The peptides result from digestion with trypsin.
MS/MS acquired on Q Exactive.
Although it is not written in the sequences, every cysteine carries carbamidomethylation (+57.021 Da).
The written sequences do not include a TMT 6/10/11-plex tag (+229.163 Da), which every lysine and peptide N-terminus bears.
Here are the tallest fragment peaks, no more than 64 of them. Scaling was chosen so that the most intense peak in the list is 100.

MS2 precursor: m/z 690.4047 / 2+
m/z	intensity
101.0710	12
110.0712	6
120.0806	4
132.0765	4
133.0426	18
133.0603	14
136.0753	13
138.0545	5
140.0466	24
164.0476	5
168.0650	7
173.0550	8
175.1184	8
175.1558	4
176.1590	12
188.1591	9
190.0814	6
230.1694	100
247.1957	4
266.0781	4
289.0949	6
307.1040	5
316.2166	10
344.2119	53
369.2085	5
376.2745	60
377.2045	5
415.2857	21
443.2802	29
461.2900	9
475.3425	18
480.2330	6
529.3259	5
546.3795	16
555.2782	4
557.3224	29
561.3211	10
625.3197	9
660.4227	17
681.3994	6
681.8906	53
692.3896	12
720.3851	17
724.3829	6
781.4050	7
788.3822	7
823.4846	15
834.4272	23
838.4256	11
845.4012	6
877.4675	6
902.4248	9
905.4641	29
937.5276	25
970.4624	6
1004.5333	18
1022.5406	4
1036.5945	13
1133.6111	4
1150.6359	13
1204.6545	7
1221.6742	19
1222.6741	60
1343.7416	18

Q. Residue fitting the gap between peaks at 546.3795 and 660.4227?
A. The interval measures 114.0432 and matches asparagine (N), residue mass 114.0429.

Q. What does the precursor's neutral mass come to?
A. 1378.795 Da; that is (m/z − 1.00728) times 2.

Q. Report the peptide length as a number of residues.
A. 8 residues.

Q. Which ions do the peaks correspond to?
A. 136.08 imm. Y, 230.17 tag ion, 316.22 a1, 344.21 b1, 376.27 y1, 415.29 a2, 443.28 b2, 475.34 y2, 529.33 a3, 546.38 y3, 557.32 b3, 660.42 y4, 681.40 p-H2O++, 681.89 p-NH3++, 692.39 a4, 720.39 b4, 823.48 y5, 834.43 b5, 877.47 a6, 905.46 b6, 937.53 y6, 1004.53 b7, 1036.59 y7

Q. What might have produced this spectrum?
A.
  NVNYNAVK (99%)

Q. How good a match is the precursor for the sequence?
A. Compared with the calculated m/z (690.4060), the error amounts to -1.9 ppm.

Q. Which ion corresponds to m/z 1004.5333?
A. The ion at m/z 1004.5333 is b7, corresponding to the first 7 residues (NVNYNAV), charge 1+.

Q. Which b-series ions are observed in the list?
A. b1, b2, b3, b4, b5, b6 and b7.

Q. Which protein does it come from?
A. Zinc transporter 2 (NEMVEDRAFT_v1g97514, A7RY04), residues 241 to 248.